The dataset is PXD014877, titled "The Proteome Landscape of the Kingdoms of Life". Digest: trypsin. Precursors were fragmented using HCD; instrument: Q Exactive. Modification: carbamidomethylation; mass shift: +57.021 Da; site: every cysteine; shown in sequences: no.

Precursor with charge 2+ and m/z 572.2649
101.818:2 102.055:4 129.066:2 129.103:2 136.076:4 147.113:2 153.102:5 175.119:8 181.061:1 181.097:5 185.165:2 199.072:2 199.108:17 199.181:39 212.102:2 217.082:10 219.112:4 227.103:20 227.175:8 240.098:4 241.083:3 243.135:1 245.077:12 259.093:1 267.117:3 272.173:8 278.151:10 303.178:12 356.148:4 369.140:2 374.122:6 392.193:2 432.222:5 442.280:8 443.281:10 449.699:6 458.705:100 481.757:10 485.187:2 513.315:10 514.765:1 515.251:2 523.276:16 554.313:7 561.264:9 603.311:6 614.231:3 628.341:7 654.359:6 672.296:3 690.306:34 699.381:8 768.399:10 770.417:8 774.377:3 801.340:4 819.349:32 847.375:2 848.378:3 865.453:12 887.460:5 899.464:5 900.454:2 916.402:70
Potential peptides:
- DEEAADAPGLR 0.90
Modifications: none
Elemental formula: C46H74N14O20
Intensity explained: 14%
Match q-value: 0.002
Measured neutral mass: 1142.515 Da
Order not fixed by the main ion series: D1-E2, P8-L10
Identified fragments: imm E 102.055, y1 175.119, a2 217.082, b2 245.077, b3 374.122, y4 442.280, y5 513.315, y6 628.341, y7 699.381, y8 770.417, y9 899.464